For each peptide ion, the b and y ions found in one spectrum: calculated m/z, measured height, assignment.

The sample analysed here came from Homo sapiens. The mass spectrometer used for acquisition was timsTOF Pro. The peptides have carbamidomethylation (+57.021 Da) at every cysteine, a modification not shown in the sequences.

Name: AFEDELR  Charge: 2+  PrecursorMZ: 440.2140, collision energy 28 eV
<peaks>
288.20 47 <y2>
417.25 58 <y3>
532.27 100 <y4>
661.32 98 <y5>
808.38 56 <y6>
</peaks>

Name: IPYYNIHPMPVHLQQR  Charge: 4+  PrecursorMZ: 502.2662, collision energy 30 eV
<peaks>
303.18 61 <y2>
431.24 32 <y3>
439.25 57 <y7²⁺>
537.27 30 <b4>
544.32 100 <y4>
553.30 80 <y9²⁺>
613.80 50 <b10²⁺>
621.83 55 <y10²⁺>
651.31 86 <b5>
681.38 44 <y5>
735.39 30 <y12²⁺>
780.45 35 <y6>
816.92 33 <y13²⁺>
877.50 33 <y7>
1008.54 50 <y8>
1105.59 50 <y9>
</peaks>

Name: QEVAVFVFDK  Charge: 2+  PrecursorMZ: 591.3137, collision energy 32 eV
<peaks>
409.21 100 <y3>
508.28 58 <y4>
655.34 57 <y5>
754.41 78 <y6>
773.42 74 <b7>
825.45 95 <y7>
924.52 41 <y8>
</peaks>